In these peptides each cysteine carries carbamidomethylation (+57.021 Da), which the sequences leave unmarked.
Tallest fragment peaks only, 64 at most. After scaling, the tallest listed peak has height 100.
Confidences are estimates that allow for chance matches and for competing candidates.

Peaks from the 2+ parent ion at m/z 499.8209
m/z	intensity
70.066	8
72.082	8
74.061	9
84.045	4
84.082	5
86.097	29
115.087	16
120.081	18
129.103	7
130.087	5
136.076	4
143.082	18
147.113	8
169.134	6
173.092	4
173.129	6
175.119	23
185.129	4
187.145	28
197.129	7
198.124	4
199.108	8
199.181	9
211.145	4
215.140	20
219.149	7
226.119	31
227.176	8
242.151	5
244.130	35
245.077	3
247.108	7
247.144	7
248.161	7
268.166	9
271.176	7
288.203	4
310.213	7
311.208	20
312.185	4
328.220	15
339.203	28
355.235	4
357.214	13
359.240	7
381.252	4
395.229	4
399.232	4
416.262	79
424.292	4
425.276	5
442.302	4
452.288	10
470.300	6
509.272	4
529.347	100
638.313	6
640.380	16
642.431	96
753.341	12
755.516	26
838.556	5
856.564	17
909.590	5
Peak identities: 74.061 -> immonium T | 86.097 -> immonium L/I | 115.087 -> a2 | 143.082 -> b2 | 173.092 -> internal-AT | 175.119 -> y1 | 185.129 -> internal-AI | 187.145 -> internal-TL-CO | 197.129 -> internal-TL-H2O | 199.181 -> internal-LL-CO | 215.140 -> internal-TL | 226.119 -> b3-H2O | 227.176 -> internal-LL | 242.151 -> internal-IGA | 244.130 -> b3 | 271.176 -> y2-NH3 | 288.203 -> y2 | 339.203 -> b4-H2O | 355.235 -> internal-LIGA | 357.214 -> b4 | 359.240 -> y3 | 399.232 -> y4-NH3 | 416.262 -> y4 | 442.302 -> a5 | 452.288 -> b5-H2O | 470.300 -> b5 | 529.347 -> y5 | 642.431 -> y6 | 755.516 -> y7 | 838.556 -> y8-H2O | 856.564 -> y8 | 909.590 -> y9-H2O
Peptide matches: {"AATLLIGAIR": "99%"}
Chemical formula: C45H83N13O12; Monoisotopic mass: 997.6284 Da; Mass error: -1.2 ppm; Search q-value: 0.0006; Source protein: Pyruvate carboxylase (SMACR_05967, A0A8S8ZUM7); Organism: Sordaria macrospora; Precursor neutral mass: 997.627 Da; Residues whose order the peaks leave open: none

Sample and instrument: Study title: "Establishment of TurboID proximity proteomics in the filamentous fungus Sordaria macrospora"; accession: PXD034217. The sample comes from Sordaria macrospora. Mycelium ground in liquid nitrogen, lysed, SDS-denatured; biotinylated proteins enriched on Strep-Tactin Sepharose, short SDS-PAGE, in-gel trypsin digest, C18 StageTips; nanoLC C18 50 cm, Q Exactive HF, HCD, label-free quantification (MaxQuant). Conditions of this sample: material: mycelium; medium: Sordaria Westergaard's medium with 50 nM biotin and 40 mg/L arginine; time: 4 days growth; treatment: biotin boost 10 µM, 30 min; extract: biotin affinity purification (Strep-Tactin). Digested with trypsin. Data acquired on Q Exactive HF. Fragments with a clear isotope pattern were recalculated as singly charged ions.